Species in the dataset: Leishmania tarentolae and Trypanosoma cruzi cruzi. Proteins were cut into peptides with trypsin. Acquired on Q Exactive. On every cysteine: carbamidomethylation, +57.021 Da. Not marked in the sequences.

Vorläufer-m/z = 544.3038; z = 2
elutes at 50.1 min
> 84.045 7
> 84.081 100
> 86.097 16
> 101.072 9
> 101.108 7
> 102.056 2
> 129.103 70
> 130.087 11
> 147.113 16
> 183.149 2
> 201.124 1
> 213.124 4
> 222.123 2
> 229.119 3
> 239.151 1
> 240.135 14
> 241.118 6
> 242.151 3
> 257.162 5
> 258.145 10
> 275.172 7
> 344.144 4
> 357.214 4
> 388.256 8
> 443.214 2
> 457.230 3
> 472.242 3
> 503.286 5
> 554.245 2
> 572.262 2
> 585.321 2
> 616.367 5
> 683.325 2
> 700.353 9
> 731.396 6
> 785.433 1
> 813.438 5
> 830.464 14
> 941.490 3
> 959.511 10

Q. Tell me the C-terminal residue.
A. Lysine (K)

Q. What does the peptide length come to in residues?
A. Peptide length = 9 residues.

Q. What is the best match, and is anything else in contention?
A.
1) KEVDLDLQK [high, 99%]

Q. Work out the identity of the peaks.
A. immonium E-H2O (84.045), immonium K-NH3 (84.081), immonium L/I (86.097), immonium Q (101.072), a1 (101.108), immonium E (102.056), y1-H2O (129.103), y1-NH3 (130.087), y1 (147.113), internal EV-CO (201.124), internal EV (229.119), b2-H2O (240.135), b2-NH3 (241.118), internal LQ (242.151), y2-H2O (257.162), b2 (258.145), y2 (275.172), internal EVD (344.144), b3 (357.214), y3 (388.256), internal VDLD (443.214), internal EVDL (457.230), b4 (472.242), y4 (503.286), b5 (585.321), y5 (616.367), b6-NH3 (683.325), b6 (700.353), y6 (731.396), b7 (813.438), y7 (830.464), b8 (941.490), y8 (959.511)

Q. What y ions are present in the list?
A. y1, y2, y3, y4, y5, y6, y7 and y8.